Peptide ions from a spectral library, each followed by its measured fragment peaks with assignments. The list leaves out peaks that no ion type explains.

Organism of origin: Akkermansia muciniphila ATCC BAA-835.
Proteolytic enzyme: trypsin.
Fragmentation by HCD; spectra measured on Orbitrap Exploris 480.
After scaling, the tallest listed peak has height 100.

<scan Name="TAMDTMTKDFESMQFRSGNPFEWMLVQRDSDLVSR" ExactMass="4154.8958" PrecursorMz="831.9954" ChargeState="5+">
<mz>1276.55 1169.57 1169.23 1135.55 1092.86 1089.97 1054.51 1005.49 1004.44 995.42 989.49 962.47 933.46 929.49 889.77 867.44 858.44 802.92 709.88 660.00 644.36 587.81 538.28 474.31 419.16 348.12 175.12 173.09 159.09 145.10 120.08 104.05 102.05 101.07</mz>
<intensity>15 23 10 11 20 55 10 16 13 8 10 28 10 7 8 66 7 64 38 10 47 22 8 23 7 7 6 64 84 100 32 32 6 15</intensity>
<label>"b22(2+)" "y29(3+) 13C" "y29(3+)" "y28(3+)" "y27(3+)" "b19(2+)" "y26(3+)" "y25(3+)" "b17(2+)" "b9" "y16(2+)" "y24(3+)" "y23(3+)" "y8-H2O" "y22(3+)" "y14(2+)" "y14-H2O(2+)" "y13(2+)" "y12(2+)" "y16(3+)" "y11(2+)" "y10(2+)" "y9(2+)" "y4" "b4" "int MDT" "y1" "b2" "immonium W" "a2" "immonium F" "immonium M" "immonium E" "immonium Q"</label>
</scan>
How sure: 90%

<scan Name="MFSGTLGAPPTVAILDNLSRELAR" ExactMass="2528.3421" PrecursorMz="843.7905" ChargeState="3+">
<mz>1199.65 1126.13 1117.12 1082.61 1054.11 1003.57 958.54 947.03 938.52 918.52 909.51 883.00 874.49 837.78 834.47 747.35 619.29 479.77 366.15 359.19 279.12 251.12 246.11 243.14 228.10 215.14 187.14 175.12 120.08 104.05</mz>
<intensity>3 34 5 20 10 39 9 100 2 18 16 90 10 2 7 3 5 4 3 2 8 24 2 2 2 4 2 8 9 6</intensity>
<label>"y23(2+)" "y22(2+)" "y22-H2O(2+)" "y21(2+)" "y20(2+)" "y19(2+)" "y8" "y18(2+)" "y18-NH3(2+)" "y17(2+)" "y17-H2O(2+)" "y16(2+)" "y16-NH3(2+)" "parent-H2O(3+)" "y15(2+)" "b8-H2O" "b6-H2O" "y8(2+)" "b3" "int SGTL" "b2" "a2" "int SGT" "int EL" "int SGT-H2O" "int TL" "int TL-CO" "y1" "immonium F" "immonium M"</label>
</scan>
How sure: 99%

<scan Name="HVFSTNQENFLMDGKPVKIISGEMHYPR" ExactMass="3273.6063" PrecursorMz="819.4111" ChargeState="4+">
<mz>1526.82 1231.13 1222.61 1204.54 1202.60 1166.61 1109.58 1089.52 1057.47 1036.05 1013.50 979.51 976.43 964.48 943.43 913.98 889.40 856.47 814.39 764.41 763.91 703.34 686.32 665.85 653.34 602.77 572.29 545.26 529.24 520.73 472.22 471.24 435.23 407.70 384.20 366.19 325.23 272.17 262.12 237.13 209.14 187.07 186.12 175.12 136.08 120.08 110.07 102.06 101.07</mz>
<intensity>15 11 13 22 16 21 17 35 26 32 17 53 54 12 20 28 23 27 24 36 35 13 19 9 9 34 24 12 11 10 10 10 13 10 15 11 9 100 12 66 63 12 11 16 8 66 50 9 11</intensity>
<label>"y13" "y21(2+)" "y21-NH3(2+)" "b10" "y10" "y20(2+)" "y19(2+)" "y9" "b9" "y18(2+)" "y26(3+)" "y17(2+)" "y8" "y25(3+)" "b8" "y16(2+)" "y7" "y15(2+)" "b7" "y13(2+) 13C" "y13(2+)" "y5" "b6" "y11(2+)" "y17(3+)" "b10(2+)" "b5" "y9(2+)" "b9(2+)" "b9-NH3(2+)" "b8(2+)" "b4" "y3" "b7(2+)" "b3" "b3-H2O" "int KPV" "y2" "int NF" "b2" "a2" "int GE" "int GK" "y1" "immonium Y" "immonium F" "immonium H" "immonium E" "immonium Q"</label>
</scan>
How sure: 99%

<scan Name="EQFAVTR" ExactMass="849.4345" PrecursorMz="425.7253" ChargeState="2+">
<mz>721.40 704.37 593.34 576.32 575.33 458.20 446.27 419.23 405.17 387.17 375.24 358.21 352.20 297.18 276.17 259.14 258.11 241.08 240.10 230.12 219.11 201.12 191.12 183.11 175.12 173.13 158.09 120.08 112.09 102.05</mz>
<intensity>1 10 100 3 1 4 61 1 1 18 41 2 6 3 30 7 9 4 32 1 6 20 3 1 14 2 2 33 1 12</intensity>
<label>"y6" "y6-NH3" "y5" "y5-NH3" "y5-H2O" "b4-H2O" "y4" "int FAVT" "b3" "b3-H2O" "y3" "y3-NH3" "y6-H2O(2+)" "y5(2+)" "y2" "y2-NH3" "b2" "b2-NH3" "b2-H2O" "a2" "int FA" "int VT" "int FA-CO" "int VT-H2O" "y1" "int VT-CO" "y1-NH3" "immonium F" "immonium R-NH3" "a1"</label>
</scan>
How sure: 99%